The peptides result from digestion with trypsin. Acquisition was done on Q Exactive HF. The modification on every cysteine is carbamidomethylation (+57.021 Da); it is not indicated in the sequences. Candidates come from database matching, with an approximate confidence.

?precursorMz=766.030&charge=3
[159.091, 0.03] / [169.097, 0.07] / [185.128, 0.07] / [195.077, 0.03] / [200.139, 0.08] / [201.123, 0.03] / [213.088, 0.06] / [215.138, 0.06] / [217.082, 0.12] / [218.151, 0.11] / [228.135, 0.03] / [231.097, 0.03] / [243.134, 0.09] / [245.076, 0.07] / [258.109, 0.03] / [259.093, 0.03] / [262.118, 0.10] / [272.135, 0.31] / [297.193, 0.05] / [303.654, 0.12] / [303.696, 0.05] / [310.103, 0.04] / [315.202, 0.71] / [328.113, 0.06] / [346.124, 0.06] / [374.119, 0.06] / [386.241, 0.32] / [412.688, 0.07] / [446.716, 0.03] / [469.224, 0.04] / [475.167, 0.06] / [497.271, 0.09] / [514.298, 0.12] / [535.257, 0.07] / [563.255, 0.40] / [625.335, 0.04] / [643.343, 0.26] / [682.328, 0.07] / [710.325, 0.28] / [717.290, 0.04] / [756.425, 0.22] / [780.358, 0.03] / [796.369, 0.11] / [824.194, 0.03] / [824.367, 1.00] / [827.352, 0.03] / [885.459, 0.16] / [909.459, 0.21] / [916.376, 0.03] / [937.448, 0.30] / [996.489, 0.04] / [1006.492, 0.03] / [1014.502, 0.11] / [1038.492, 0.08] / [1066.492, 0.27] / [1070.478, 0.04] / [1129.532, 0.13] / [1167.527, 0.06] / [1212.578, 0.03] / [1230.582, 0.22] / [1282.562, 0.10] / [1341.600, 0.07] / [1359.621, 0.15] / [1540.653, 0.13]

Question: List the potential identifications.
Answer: RDGSFFNIETDEELEQAPAK (99%)

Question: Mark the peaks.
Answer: 169.097 (AP internal), 200.139 (y2-H2O), 201.123 (y2-NH3), 213.088 (ET-H2O internal), 215.138 (IE-CO internal), 217.082 (TD internal), 218.151 (y2), 228.135 (NI internal), 231.097 (ET internal), 243.134 (IE internal), 245.076 (DE internal), 258.109 (EQ internal), 259.093 (EE internal), 262.118 (FN internal), 272.135 (b2), 297.193 (y3-H2O), 315.202 (y3), 328.113 (ETD-H2O internal), 346.124 (ETD internal), 374.119 (DEE internal), 386.241 (y4), 412.688 (b7^2+), 469.224 (b8^2+), 475.167 (ETDE internal), 497.271 (y5-NH3), 514.298 (y5), 535.257 (a5), 563.255 (b5), 625.335 (y6-H2O), 643.343 (y6), 682.328 (a6), 710.325 (b6), 756.425 (y7), 796.369 (a7), 824.367 (b7), 885.459 (y8), 909.459 (a8), 937.448 (b8), 996.489 (y9-H2O), 1014.502 (y9), 1038.492 (a9), 1066.492 (b9), 1070.478 (y19^2+), 1129.532 (y10), 1167.527 (b10), 1212.578 (y11-H2O), 1230.582 (y11), 1282.562 (b11), 1341.600 (y12-H2O), 1359.621 (y12), 1540.653 (b13)

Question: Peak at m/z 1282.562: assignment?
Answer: The m/z 1282.562 peak is b11, meaning the first 11 residues (RDGSFFNIETD), charge 1+.

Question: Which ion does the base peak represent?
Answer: The peak at m/z 824.367 comes from b7, that is, the first 7 residues (RDGSFFN), charge 1+.

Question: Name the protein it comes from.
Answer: Leucine--tRNA ligase (leuS, Q8DS85), residues 591 to 610.